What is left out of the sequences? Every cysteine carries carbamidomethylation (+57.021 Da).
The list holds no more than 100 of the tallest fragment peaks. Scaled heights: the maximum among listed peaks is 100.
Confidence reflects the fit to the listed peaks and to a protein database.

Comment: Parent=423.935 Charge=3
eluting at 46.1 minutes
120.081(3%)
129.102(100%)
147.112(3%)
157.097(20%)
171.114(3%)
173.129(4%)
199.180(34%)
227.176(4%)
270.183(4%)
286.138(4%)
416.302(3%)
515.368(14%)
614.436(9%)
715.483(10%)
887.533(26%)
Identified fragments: 147.112 = y1; 416.302 = y3; 515.368 = y4; 614.436 = y5; 715.483 = y6; 887.533 = y8; 157.097 = b2; 270.183 = b3; 129.102 = a2; 171.114 = internal IG; 199.180 = internal LI-CO; 227.176 = internal LI; 286.138 = internal IGD
Candidate sequences:
- GVLIGDTVVLRK | 99%
Modifications: none
Elemental formula: C57H104N16O16
Theoretical neutral mass: 1268.7816 Da
Backbone bonds with an ion: 8 of 11
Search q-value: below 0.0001
Neutral mass: 1268.783 Da
Order taken from the database: G1-V2, G5-D6, L10-R11

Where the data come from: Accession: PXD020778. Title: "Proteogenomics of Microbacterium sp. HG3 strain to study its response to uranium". Organism: Microbacterium sp. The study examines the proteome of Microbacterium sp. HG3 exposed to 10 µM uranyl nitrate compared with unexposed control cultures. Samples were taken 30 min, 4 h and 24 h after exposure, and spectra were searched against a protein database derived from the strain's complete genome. Experimental condition: strain: HG3. Peptides were produced with trypsin as the protease. Instrument for these spectra: Q Exactive HF.